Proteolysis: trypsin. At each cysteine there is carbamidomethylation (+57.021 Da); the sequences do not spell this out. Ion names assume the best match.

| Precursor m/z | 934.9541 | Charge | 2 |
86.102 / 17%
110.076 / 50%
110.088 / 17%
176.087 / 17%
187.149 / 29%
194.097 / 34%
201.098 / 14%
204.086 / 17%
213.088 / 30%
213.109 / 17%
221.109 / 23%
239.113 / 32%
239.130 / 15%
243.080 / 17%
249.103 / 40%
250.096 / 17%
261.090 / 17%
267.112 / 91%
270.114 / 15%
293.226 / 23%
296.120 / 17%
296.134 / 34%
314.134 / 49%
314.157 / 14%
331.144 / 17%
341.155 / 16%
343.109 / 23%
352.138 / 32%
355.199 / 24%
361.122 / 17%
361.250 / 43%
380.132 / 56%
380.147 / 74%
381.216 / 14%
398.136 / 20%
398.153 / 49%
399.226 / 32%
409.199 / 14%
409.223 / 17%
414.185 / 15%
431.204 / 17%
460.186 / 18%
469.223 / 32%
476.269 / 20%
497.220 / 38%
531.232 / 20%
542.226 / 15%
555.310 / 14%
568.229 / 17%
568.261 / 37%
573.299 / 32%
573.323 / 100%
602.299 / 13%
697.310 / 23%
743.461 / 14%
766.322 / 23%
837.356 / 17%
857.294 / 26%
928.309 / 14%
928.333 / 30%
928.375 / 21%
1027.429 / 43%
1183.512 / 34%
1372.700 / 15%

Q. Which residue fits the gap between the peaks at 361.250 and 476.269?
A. Taking the difference yields 115.019, in agreement with aspartate (D), residue mass 115.027.

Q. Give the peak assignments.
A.
* 361.250 = y3
* 476.269 = y4
* 573.323 = y5
* 743.461 = y7
* 1372.700 = y13
* 267.112 = b2
* 398.153 = b3
* 497.220 = b4
* 568.261 = b5
* 697.310 = b6
* 857.294 = b7
* 928.375 = b8
* 1027.429 = b9
* 1183.512 = b11
* 555.310 = y5-18
* 249.103 = b2-18
* 380.132 = b3-18
* 110.076 = a1
* 239.113 = a2
* 469.223 = a4
* 296.120 = internal PDT-18
* 314.134 = internal PDT
* 331.144 = internal CAV
* 343.109 = internal AEC-18
* 361.122 = internal AEC
* 431.204 = internal EMVA
* 460.186 = internal VAEC

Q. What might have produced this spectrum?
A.
1. HEMVAECAVVGIPDTIK	0.99

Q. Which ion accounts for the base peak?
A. For m/z 573.323, the assignment is y5: the last 5 residues (PDTIK), charge 1+.

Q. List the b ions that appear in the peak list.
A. b2, b3, b4, b5, b6, b7, b8, b9 and b11.